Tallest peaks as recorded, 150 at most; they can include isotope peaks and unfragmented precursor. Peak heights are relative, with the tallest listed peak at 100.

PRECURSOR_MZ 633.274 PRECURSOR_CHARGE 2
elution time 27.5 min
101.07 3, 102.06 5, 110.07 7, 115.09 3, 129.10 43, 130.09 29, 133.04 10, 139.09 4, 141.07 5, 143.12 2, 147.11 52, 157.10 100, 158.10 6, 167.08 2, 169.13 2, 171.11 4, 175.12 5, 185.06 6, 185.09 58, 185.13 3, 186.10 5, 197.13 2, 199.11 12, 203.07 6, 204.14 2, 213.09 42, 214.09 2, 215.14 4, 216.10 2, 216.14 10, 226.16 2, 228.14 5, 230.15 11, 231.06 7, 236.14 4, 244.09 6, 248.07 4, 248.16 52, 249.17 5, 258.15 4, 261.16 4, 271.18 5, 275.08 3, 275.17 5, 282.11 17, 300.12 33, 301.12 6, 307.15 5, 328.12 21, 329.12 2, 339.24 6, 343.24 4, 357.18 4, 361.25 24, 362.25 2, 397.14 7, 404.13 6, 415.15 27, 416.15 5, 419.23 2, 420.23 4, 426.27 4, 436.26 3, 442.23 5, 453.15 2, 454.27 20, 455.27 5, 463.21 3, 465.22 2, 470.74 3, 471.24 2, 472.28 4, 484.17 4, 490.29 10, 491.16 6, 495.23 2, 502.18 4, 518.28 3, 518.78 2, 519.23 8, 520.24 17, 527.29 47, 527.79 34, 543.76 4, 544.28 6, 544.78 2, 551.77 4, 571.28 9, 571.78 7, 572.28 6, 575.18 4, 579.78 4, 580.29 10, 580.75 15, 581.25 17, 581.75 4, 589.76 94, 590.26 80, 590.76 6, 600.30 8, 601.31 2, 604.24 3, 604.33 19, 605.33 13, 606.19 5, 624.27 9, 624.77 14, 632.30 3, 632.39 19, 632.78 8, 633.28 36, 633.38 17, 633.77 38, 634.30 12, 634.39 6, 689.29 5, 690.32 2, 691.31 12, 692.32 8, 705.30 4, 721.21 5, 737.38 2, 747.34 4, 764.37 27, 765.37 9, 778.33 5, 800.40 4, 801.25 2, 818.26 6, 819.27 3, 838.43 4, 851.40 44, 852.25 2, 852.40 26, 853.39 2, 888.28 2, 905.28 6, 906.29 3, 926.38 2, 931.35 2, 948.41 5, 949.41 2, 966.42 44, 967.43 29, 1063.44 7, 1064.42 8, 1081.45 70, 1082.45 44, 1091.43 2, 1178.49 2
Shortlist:
#1 SPDDSC[+57.0215]NQ[+0.9840]LTK: highly likely, 95%
Modified residues: carbamidomethylation on C6 and deamidation on Q8 | Monoisotopic mass: 1264.5241 Da | Share of listed intensity explained: 73% | Cleavages seen: 10 of 10 | Source protein: Glycogen [starch] synthase, liver (GYS2, P54840) | Species: Homo sapiens | Order taken from the database: none
Fragment matches: a2 157.10; y10++ 589.76; y10++ iso1 590.26; y9 1081.45; b2 185.09; y2 248.16; y1 147.11; y8 966.42; y9 iso1 1082.45; y7 851.40; y1-H2O 129.10; int. PD 213.09; p++ iso1 633.77; p++ 633.28; b3 300.12; y8 iso1 967.43; y1-NH3 130.09; b4 415.15; y6 764.37; y7 iso1 852.40; y3 361.25; int. PDD 328.12; y5 604.33; y10-H2O++ iso1 581.25; b3-H2O 282.11; y10-H2O++ 580.75; p-NH3++ 624.77; y5 iso1 605.33; y2-H2O 230.15; immonium C(cam) 133.04; y4 490.29; p-H2O++ 624.27; y6 iso1 765.37; y9-NH3 1064.42; int. DD 231.06; b4-H2O 397.14; y9-H2O 1063.44; int. C[+57.0215]NQ[+0.9840] 404.13; a2 iso1 158.10; int. NQ[+0.9840] 244.09; int. DS-H2O 185.06; b3 iso1 301.12; int. SC[+57.0215]NQ[+0.9840] 491.16; y10++ iso2 590.76; int. DS 203.07; y8-H2O 948.41; y2 iso1 249.17; b4 iso1 416.15; b2 iso1 186.10; int. PDDSC[+57.0215] 575.18; b5 502.18; int. SC[+57.0215] 248.07; int. LT 215.14; int. NQ[+0.9840]L 357.18; b5-H2O 484.17; y10-H2O++ iso2 581.75; y4-H2O 472.28; y6-NH3 747.34; y3-H2O 343.24; int. C[+57.0215]N 275.08; y3 iso1 362.25; int. NQ[+0.9840]-CO 216.10; y8-NH3 949.41; int. LT-H2O 197.13; b8-NH3 888.28; int. PDD iso1 329.12; int. PD iso1 214.09; b2-H2O 167.08

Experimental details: The sample is from Homo sapiens. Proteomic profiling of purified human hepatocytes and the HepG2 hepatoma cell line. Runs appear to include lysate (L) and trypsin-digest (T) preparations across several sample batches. Sample details: method: Q Exactive, LC-MS/MS. The proteins underwent trypsin digestion. Fragmentation: HCD.